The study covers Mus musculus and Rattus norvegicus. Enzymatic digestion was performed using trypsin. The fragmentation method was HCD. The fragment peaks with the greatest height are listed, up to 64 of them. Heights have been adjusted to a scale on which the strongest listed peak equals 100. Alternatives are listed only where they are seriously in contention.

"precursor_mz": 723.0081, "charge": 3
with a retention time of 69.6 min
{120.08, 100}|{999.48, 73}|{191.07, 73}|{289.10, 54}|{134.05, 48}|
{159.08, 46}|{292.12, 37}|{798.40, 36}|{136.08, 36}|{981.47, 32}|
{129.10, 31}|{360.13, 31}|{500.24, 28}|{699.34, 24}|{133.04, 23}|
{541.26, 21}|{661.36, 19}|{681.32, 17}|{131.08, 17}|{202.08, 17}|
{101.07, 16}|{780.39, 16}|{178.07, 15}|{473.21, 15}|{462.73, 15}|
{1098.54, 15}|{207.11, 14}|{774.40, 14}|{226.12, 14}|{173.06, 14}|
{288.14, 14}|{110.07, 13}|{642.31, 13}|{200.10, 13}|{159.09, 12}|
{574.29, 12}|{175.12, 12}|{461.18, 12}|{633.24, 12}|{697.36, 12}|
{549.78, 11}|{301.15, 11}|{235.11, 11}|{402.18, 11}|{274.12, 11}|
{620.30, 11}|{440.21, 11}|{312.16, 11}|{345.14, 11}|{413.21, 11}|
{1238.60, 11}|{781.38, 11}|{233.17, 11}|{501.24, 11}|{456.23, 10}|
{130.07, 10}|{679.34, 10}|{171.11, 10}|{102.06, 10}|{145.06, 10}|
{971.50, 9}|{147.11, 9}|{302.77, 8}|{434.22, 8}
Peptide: TPVDQTGVSGGVASFIC[+57.0215]QATGD (probable, 90%)
PTMs: carbamidomethylation on C17
Error: +5.8 ppm
Labelled peaks: [(101.07, "Q immonium"), (120.08, "F immonium"), (131.08, "int. TG-CO"), (133.04, "C(cam) immonium"), (134.05, "y1"), (145.06, "int. SG"), (159.08, "int. TG"), (171.11, "a2"), (173.06, "y2-H2O"), (191.07, "y2"), (200.10, "int. QA"), (202.08, "int. SGG"), (207.11, "int. SF-CO"), (235.11, "int. SF"), (274.12, "int. IC[+57.0215]"), (289.10, "int. C[+57.0215]Q"), (292.12, "y3"), (301.15, "int. QAT"), (312.16, "int. PVD"), (345.14, "y4-H2O"), (360.13, "int. C[+57.0215]QA"), (402.18, "int. IC[+57.0215]Q"), (413.21, "b4"), (440.21, "int. PVDQ"), (461.18, "int. C[+57.0215]QAT"), (541.26, "b5"), (633.24, "y6-H2O"), (642.31, "b6"), (681.32, "b7-H2O"), (699.34, "b7"), (780.39, "b8-H2O"), (781.38, "b8-NH3"), (798.40, "b8"), (981.47, "b11-H2O"), (999.48, "b11"), (1098.54, "b12"), (1238.60, "b14-H2O")]